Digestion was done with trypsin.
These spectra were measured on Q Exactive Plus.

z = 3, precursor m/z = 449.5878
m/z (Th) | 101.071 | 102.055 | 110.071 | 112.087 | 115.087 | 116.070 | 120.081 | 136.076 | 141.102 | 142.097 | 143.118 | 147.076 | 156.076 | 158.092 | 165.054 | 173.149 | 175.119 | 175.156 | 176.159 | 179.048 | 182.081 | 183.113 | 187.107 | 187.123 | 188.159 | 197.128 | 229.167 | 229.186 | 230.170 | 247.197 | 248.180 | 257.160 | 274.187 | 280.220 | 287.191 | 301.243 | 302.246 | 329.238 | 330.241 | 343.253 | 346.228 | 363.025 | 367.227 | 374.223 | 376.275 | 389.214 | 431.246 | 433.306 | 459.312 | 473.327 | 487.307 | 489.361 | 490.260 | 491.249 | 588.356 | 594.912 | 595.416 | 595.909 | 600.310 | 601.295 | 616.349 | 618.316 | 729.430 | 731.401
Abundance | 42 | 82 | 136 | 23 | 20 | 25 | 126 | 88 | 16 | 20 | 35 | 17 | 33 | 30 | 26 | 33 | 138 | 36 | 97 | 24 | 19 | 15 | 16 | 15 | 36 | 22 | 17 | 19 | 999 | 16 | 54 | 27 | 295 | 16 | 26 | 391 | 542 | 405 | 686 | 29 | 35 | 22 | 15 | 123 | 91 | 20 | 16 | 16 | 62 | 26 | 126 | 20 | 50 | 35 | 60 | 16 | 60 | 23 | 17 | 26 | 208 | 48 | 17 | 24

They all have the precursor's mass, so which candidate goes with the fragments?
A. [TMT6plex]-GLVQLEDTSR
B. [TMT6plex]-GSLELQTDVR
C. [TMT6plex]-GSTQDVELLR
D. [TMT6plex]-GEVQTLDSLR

B, sequence [TMT6plex]-GSLELQTDVR.

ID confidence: near certain, 99%
Annotation: cleaved tag (230.17), y2 (274.19), b4 (616.35), y1 (175.12), b3 (487.31), b2 (374.22), immonium E (102.06), a3 (459.31), a4 (588.36), y4 (490.26), y5 (618.32), immonium Q (101.07), a2 (346.23), y1-NH3 (158.09), y2-NH3 (257.16), b1 (287.19), y5-NH3 (601.30), y6 (731.40), immonium R-NH3 (112.09), y3 (389.21), b5 (729.43), y5-H2O (600.31)